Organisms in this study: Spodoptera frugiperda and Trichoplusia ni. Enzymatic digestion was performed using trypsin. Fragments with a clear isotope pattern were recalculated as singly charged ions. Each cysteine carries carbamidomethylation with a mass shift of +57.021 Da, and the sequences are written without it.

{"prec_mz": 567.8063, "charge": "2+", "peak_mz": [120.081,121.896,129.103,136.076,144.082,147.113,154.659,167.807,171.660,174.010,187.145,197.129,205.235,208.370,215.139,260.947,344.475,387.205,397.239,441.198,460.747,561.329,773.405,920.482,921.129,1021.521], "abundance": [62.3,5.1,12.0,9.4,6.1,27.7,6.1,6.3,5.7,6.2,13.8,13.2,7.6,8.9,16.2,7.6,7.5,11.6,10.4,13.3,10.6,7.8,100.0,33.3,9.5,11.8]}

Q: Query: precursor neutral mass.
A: 1133.598 Da, obtained as 2 × (m/z − 1.00728).

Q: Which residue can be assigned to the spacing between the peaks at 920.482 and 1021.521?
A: Peak-to-peak difference 101.039; matches threonine (T), residue mass 101.048.

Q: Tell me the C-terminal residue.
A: It is lysine (K).

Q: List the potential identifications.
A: LTFPDLDVSK
Assignment confidence: secure

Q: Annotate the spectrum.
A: 120.081 -> Imm-F, 129.103 -> y1-H2O, 147.113 -> y1, 187.145 -> a2, 197.129 -> b2-H2O, 215.139 -> b2, 387.205 -> y7 2+, 441.198 -> int(PDLD), 460.747 -> y8 2+, 561.329 -> y5, 773.405 -> y7, 920.482 -> y8, 1021.521 -> y9

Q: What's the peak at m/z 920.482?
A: The ion observed at m/z 920.482 is y8. It represents the last 8 residues (FPDLDVSK), charge 1+.

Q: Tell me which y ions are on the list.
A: y1, y5, y7, y8 and y9.

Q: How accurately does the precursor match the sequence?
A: theoretical_mz=567.8057; error=+1.1 ppm.

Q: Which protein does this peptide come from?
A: KIF-binding protein (LOC113497275, A0A7E5VW94, Trichoplusia ni), residues 341 to 350.